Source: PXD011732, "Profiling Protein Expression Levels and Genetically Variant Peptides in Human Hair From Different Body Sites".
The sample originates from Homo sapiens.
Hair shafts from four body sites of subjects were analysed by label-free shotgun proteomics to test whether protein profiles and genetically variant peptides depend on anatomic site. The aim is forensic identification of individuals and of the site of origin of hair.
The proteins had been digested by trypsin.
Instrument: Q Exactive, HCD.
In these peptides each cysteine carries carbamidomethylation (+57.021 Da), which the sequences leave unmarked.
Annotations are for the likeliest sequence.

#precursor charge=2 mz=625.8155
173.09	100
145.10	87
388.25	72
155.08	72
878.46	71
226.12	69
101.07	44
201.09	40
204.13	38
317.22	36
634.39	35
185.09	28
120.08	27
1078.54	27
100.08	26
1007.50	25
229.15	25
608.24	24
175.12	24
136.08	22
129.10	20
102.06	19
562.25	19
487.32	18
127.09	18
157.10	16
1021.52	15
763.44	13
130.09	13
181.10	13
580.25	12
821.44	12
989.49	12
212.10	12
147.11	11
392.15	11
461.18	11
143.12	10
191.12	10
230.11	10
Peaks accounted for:
imm E 102.06
imm F 120.08
y1-H2O 129.10
y1-NH3 130.09
a2 145.10
y1 147.11
b2-H2O 155.08
b2 173.09
int AE 201.09
b3-H2O 226.12
y7 878.46
y8-H2O 989.49
y8 1007.50
y9 1078.54
Ranked matches: {"TAAENEFVT[Formyl]LK": 0.35}
Neutral mass: 1249.616 Da